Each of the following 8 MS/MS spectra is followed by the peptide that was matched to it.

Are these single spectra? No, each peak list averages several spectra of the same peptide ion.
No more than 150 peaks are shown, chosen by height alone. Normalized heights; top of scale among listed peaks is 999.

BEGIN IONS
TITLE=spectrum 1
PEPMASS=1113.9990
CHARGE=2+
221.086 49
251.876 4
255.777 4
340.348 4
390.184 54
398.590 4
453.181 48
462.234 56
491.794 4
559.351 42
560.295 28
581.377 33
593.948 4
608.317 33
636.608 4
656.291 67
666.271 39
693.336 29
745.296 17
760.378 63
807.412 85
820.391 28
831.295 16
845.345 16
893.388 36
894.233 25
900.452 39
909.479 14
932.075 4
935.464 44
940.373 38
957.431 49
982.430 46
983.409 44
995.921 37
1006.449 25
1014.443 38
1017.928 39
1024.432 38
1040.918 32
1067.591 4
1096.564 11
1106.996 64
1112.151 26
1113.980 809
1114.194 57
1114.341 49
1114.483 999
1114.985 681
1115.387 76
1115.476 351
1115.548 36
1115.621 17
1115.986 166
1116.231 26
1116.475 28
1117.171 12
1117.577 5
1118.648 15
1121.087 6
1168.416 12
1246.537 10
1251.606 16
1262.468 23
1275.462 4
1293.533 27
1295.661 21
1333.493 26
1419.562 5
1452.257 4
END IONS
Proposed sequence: GHTFHLLEPC(+57.02)C(+57.02)DEAVAQDK (probable, 90%)
Elemental formula: C94H143N27O32S2
Intensity explained: 65%
Interpreted peaks: 1114.483 [prec²⁺ M+1], 1113.980 [prec²⁺], 1114.985 [prec²⁺ M+2], 1115.476 [prec²⁺ M+3], 760.378 [y7], 390.184 [y3], 957.431 [y16-H2O²⁺], 935.464 [b8], 983.409 [b17²⁺], 1040.918 [b18²⁺], 693.336 [b6], 560.295 [y5], 1275.462 [y11-NH3]

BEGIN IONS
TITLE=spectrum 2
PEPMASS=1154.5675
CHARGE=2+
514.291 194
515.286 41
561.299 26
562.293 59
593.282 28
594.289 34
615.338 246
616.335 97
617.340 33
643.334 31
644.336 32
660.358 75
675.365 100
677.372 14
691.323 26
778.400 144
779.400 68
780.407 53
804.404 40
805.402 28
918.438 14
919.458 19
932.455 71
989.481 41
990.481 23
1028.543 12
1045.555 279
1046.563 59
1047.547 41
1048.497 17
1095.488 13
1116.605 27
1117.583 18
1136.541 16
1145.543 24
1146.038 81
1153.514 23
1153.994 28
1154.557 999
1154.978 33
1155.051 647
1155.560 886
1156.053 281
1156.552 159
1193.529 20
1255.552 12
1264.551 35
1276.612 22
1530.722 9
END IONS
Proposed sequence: GLLNYVEENC(+57.02)APAVYTPELR (probable, 90%)
Elemental formula: C102H158N26O33S
Intensity explained: 82%
Interpreted peaks: 1154.557 [prec²⁺], 1155.560 [prec²⁺ M+2], 1155.051 [prec²⁺ M+1], 1156.053 [prec²⁺ M+3], 1045.555 [y9], 615.338 [y5], 514.291 [y4], 778.400 [y6], 616.335 [y5 M+1], 1146.038 [prec-NH3²⁺], 660.358 [b6], 779.400 [y6 M+1], 1046.563 [y9 M+1], 780.407 [y6 M+2], 515.286 [y4 M+1], 617.340 [y5 M+2], 643.334 [b6-NH3], 1116.605 [y10], 561.299 [b5], 1145.543 [prec-H2O²⁺], 1276.612 [y11], 918.438 [b8], 1028.543 [y9-NH3], 1530.722 [b14]

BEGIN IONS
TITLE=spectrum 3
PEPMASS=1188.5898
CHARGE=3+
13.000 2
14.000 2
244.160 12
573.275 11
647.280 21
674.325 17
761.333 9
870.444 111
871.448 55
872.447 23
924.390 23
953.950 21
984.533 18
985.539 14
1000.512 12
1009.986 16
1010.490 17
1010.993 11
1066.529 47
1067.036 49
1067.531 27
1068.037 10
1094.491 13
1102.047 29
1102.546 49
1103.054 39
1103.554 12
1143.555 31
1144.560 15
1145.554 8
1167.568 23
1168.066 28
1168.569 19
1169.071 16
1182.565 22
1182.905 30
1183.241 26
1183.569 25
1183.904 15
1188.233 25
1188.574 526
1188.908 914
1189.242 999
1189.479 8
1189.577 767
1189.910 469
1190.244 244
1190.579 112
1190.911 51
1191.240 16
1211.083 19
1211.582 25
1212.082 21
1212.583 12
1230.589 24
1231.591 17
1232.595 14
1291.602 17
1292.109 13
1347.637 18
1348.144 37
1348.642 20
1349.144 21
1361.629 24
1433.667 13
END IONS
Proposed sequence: FGQQWNYGLEAGSKPELLIAMSC(+57.02)LPVTEAEPK (probable, 90%)
Elemental formula: C160H247N39O49S2
Intensity explained: 80%
Interpreted peaks: 1189.242 [prec³⁺ M+2], 1188.908 [prec³⁺ M+1], 1189.577 [prec³⁺ M+3], 1188.574 [prec³⁺], 870.444 [y8], 871.448 [y8 M+1], 1102.546 [b20²⁺ M+1], 1067.036 [b19²⁺ M+1], 1066.529 [b19²⁺], 1103.054 [b20²⁺ M+2], 1348.144 [b24²⁺ M+1], 1143.555 [y10], 1182.905 [prec-H2O³⁺ M+1], 1102.047 [b20²⁺], 1168.066 [b21²⁺ M+1], 1067.531 [b19²⁺ M+2], 1183.241 [prec-H2O³⁺ M+2], 1211.582 [b22²⁺ M+1], 1183.569 [prec-H2O³⁺ M+3], 1230.589 [y11], 1361.629 [y12], 1167.568 [b21²⁺], 924.390 [b7], 872.447 [y8 M+2], 1182.565 [prec-H2O³⁺], 647.280 [b5], 1212.082 [b22²⁺ M+2], 1349.144 [b24²⁺ M+3], 1348.642 [b24²⁺ M+2], 1168.569 [b21²⁺ M+2], 1211.083 [b22²⁺], 1347.637 [b24²⁺], 674.325 [y6], 1231.591 [y11 M+1], 1010.490 [b18²⁺ M+1], 1169.071 [b21²⁺ M+3], 1009.986 [b18²⁺], 1144.560 [y10 M+1], 1232.595 [y11 M+2], 1094.491 [b9], 1103.554 [b20²⁺ M+3], 1212.583 [b22²⁺ M+3], 244.160 [y2], 573.275 [y5], 1010.993 [b18²⁺ M+2], 1068.037 [b19²⁺ M+3], 761.333 [b6], 1145.554 [y10 M+2]

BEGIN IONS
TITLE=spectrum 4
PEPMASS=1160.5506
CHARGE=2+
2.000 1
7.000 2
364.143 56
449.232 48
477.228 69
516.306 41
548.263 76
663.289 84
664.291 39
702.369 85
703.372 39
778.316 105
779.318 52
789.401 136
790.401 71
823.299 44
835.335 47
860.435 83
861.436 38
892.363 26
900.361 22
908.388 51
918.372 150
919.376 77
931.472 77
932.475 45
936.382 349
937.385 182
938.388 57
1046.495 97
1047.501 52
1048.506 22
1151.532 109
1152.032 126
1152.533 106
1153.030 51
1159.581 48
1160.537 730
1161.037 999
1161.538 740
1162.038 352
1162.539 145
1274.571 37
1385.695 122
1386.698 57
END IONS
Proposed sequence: FTDIADDGTPQLDAASGEELVR (confident, 99%)
Elemental formula: C98H154N26O39
Intensity explained: 92%
Interpreted peaks: 1161.037 [prec²⁺ M+1], 1161.538 [prec²⁺ M+2], 1160.537 [prec²⁺], 1162.038 [prec²⁺ M+3], 936.382 [b9], 937.385 [b9 M+1], 918.372 [b9-H2O], 789.401 [y7], 1152.032 [prec-H2O²⁺ M+1], 1151.532 [prec-H2O²⁺], 1152.533 [prec-H2O²⁺ M+2], 778.316 [b7], 1046.495 [y10], 702.369 [y6], 663.289 [b6], 860.435 [y8], 931.472 [y9], 919.376 [b9-H2O M+1], 548.263 [b5], 790.401 [y7 M+1], 477.228 [b4], 938.388 [b9 M+2], 364.143 [b3], 1047.501 [y10 M+1], 779.318 [b7 M+1], 908.388 [a9], 1153.030 [prec-H2O²⁺ M+3], 449.232 [a4], 835.335 [b8], 932.475 [y9 M+1], 516.306 [y4], 703.372 [y6 M+1], 664.291 [b6 M+1], 861.436 [y8 M+1], 1274.571 [b12], 1048.506 [y10 M+2]

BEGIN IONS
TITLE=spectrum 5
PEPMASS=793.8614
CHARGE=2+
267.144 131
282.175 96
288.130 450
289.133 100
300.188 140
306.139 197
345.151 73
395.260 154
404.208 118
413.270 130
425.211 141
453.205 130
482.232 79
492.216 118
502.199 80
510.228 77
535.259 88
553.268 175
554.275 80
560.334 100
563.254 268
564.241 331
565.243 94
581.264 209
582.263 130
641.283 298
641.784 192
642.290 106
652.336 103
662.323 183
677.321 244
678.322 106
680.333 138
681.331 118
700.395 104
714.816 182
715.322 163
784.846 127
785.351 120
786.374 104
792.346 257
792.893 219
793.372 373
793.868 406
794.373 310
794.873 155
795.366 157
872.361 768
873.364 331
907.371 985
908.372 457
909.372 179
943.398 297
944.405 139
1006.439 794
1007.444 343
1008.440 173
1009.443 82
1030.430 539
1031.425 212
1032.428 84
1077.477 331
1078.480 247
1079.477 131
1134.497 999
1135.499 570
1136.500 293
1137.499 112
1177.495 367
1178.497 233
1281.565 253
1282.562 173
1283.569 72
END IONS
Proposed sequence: GTFFGAVDDLC(+57.02)QEK (confident, 99%)
Elemental formula: C69H103N17O24S
Intensity explained: 64%
Interpreted peaks: 1134.497 [y10], 907.371 [y7], 1006.439 [y8], 1135.499 [y10 M+1], 908.372 [y7 M+1], 288.130 [b3-H2O], 1007.444 [y8 M+1], 564.241 [y4], 1077.477 [y9], 641.283 [y11²⁺], 1136.500 [y10 M+2], 563.254 [b6-H2O], 1281.565 [y11], 1078.480 [y9 M+1], 677.321 [y5], 581.264 [b6], 306.139 [b3], 641.784 [y11²⁺ M+1], 662.323 [b7-H2O], 714.816 [y12²⁺], 909.372 [y7 M+2], 553.268 [a6], 1282.562 [y11 M+1], 1008.440 [y8 M+2], 715.322 [y12²⁺ M+1], 425.211 [a4], 680.333 [b7], 1079.477 [y9 M+2], 582.263 [b6 M+1], 453.205 [b4], 784.846 [prec-H2O²⁺], 785.351 [prec-H2O²⁺ M+1], 492.216 [b5-H2O], 681.331 [b7 M+1], 404.208 [y3], 1137.499 [y10 M+3], 678.322 [y5 M+1], 642.290 [y11²⁺ M+2], 652.336 [a7], 289.133 [b3-H2O M+1], 565.243 [y4 M+1], 1009.443 [y8 M+3], 554.275 [a6 M+1], 482.232 [a5], 510.228 [b5], 1283.569 [y11 M+2]

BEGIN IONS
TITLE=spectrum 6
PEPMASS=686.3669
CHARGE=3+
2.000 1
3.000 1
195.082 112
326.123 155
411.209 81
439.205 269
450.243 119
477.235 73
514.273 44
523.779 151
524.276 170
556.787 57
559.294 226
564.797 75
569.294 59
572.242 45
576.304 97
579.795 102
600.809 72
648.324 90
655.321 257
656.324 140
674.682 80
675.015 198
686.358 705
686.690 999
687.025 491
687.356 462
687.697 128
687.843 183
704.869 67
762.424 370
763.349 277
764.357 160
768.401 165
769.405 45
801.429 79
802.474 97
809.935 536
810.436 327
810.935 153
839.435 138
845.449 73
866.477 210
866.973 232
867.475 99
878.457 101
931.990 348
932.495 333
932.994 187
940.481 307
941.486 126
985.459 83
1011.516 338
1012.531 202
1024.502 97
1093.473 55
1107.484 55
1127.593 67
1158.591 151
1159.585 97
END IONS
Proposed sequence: GHMLPLLHFATALSAQHGR (confident, 99%)
Elemental formula: C92H145N29O23S
Intensity explained: 81%
Interpreted peaks: 686.690 [prec³⁺ M+1], 686.358 [prec³⁺], 809.935 [y15²⁺], 687.025 [prec³⁺ M+2], 687.356 [prec³⁺ M+3], 762.424 [b7], 931.990 [y17²⁺], 1011.516 [y10], 932.495 [y17²⁺ M+1], 810.436 [y15²⁺ M+1], 940.481 [y9], 439.205 [b4], 655.321 [y6], 866.973 [y16²⁺ M+1], 559.294 [b10²⁺], 866.477 [y16²⁺], 1012.531 [y10 M+1], 932.994 [y17²⁺ M+2], 524.276 [b9²⁺ M+1], 768.401 [y7], 326.123 [b3], 810.935 [y15²⁺ M+2], 1158.591 [y11], 523.779 [b9²⁺], 656.324 [y6 M+1], 839.435 [y8], 941.486 [y9 M+1], 450.243 [b8²⁺], 195.082 [b2], 579.795 [y11²⁺], 867.475 [y16²⁺ M+2], 1159.585 [y11 M+1], 648.324 [y12²⁺], 411.209 [a4], 801.429 [y15-NH3²⁺], 600.809 [b11-H2O²⁺], 704.869 [y13²⁺], 769.405 [y7 M+1]

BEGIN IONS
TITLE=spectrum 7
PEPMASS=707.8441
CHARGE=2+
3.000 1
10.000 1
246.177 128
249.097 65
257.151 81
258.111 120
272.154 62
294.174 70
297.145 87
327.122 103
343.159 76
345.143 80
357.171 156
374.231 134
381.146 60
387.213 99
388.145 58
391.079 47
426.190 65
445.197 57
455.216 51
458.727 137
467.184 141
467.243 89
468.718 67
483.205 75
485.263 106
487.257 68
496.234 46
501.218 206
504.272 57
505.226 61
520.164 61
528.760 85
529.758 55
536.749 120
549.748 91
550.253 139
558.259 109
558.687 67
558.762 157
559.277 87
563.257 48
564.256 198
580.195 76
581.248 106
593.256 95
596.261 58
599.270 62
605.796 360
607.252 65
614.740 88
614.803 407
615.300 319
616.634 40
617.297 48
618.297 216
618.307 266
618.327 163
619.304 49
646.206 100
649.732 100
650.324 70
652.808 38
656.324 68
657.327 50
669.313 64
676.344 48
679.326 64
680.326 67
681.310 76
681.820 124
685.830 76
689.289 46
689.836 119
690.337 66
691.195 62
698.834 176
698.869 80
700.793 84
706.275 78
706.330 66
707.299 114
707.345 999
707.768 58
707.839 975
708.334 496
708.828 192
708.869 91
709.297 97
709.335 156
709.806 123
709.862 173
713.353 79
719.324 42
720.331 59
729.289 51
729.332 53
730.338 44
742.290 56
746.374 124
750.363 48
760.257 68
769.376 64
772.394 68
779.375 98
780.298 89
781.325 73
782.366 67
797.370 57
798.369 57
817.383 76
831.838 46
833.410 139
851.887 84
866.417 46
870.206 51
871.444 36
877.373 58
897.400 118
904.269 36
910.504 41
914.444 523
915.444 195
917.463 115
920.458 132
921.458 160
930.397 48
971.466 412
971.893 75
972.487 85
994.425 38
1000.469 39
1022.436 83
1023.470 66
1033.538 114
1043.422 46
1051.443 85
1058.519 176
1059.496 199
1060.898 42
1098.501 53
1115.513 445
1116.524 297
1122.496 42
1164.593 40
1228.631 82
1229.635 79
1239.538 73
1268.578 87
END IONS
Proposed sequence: GELGSGPAQDEQVK (confident, 99%)
Elemental formula: C58H95N17O24
Intensity explained: 45%
Interpreted peaks: 707.839 [prec²⁺], 914.444 [y8], 708.334 [prec²⁺ M+1], 1115.513 [y11], 971.466 [y9], 614.803 [y12²⁺], 605.796 [y12-H2O²⁺], 615.300 [y12²⁺ M+1], 1116.524 [y11 M+1], 618.307 [y5], 501.218 [b6], 915.444 [y8 M+1], 708.828 [prec²⁺ M+2], 1058.519 [y10], 698.834 [prec-H2O²⁺], 357.171 [b4], 709.335 [prec²⁺ M+3], 374.231 [y3], 246.177 [y2], 746.374 [y6], 897.400 [y8-NH3], 558.259 [y11²⁺], 485.263 [y4-H2O], 779.375 [b9-H2O], 549.748 [y11-NH3²⁺], 1268.578 [b13], 1228.631 [y12], 1229.635 [y12 M+1], 817.383 [y7], 483.205 [b6-H2O], 426.190 [b5-H2O], 679.326 [y13²⁺], 669.313 [b8], 769.376 [a9], 272.154 [a3], 797.370 [b9], 798.369 [b9 M+1], 729.332 [y6-NH3], 1098.501 [y11-NH3], 619.304 [y5 M+1], 730.338 [y6-NH3 M+1]

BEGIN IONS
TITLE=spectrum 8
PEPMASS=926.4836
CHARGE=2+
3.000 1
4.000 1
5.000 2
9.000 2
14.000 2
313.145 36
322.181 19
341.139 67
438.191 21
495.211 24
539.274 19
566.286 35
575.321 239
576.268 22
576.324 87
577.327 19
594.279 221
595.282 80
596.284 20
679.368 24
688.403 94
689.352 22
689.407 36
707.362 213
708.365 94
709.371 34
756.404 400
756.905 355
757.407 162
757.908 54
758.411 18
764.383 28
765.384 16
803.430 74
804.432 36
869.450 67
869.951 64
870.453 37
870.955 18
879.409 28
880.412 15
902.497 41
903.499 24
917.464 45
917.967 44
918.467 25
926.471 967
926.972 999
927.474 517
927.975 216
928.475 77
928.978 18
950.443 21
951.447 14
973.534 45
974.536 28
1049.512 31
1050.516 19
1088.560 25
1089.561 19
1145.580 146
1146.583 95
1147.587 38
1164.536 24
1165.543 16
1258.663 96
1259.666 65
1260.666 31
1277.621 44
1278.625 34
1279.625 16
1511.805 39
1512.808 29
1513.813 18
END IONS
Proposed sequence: GGPEPGVIGDAVDIPGVFR (confident, 99%)
Elemental formula: C83H130N22O26
Intensity explained: 98%
Interpreted peaks: 926.972 [prec²⁺ M+1], 926.471 [prec²⁺], 927.474 [prec²⁺ M+2], 756.404 [y15²⁺], 756.905 [y15²⁺ M+1], 575.321 [y5], 594.279 [b7], 927.975 [prec²⁺ M+3], 707.362 [b8], 757.407 [y15²⁺ M+2], 1145.580 [y11], 1258.663 [y12], 1146.583 [y11 M+1], 708.365 [b8 M+1], 688.403 [y6], 576.324 [y5 M+1], 595.282 [b7 M+1], 803.430 [y7], 341.139 [b4], 869.450 [y17²⁺], 1259.666 [y12 M+1], 869.951 [y17²⁺ M+1], 757.908 [y15²⁺ M+3], 973.534 [y9], 917.464 [prec-H2O²⁺], 917.967 [prec-H2O²⁺ M+1], 1277.621 [b14], 902.497 [y8], 1511.805 [y15], 1147.587 [y11 M+2], 870.453 [y17²⁺ M+2], 689.407 [y6 M+1], 804.432 [y7 M+1], 313.145 [a4], 566.286 [a7], 709.371 [b8 M+2], 1278.625 [b14 M+1], 1260.666 [y12 M+2], 1049.512 [b12], 1512.808 [y15 M+1], 764.383 [b9], 974.536 [y9 M+1], 879.409 [b10], 1088.560 [y10], 918.467 [prec-H2O²⁺ M+2], 1164.536 [b13], 495.211 [b6], 679.368 [y13²⁺], 903.499 [y8 M+1], 576.268 [b7-H2O], 689.352 [b8-H2O], 950.443 [b11], 438.191 [b5], 596.284 [b7 M+2], 1089.561 [y10 M+1], 577.327 [y5 M+2], 322.181 [y2], 1050.516 [b12 M+1], 539.274 [internal PGVIGD], 1513.813 [y15 M+2], 870.955 [y17²⁺ M+3], 1279.625 [b14 M+2], 765.384 [b9 M+1], 1165.543 [b13 M+1], 880.412 [b10 M+1], 951.447 [b11 M+1]

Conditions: Taxon: Zea mays. Precursors were fragmented using CID.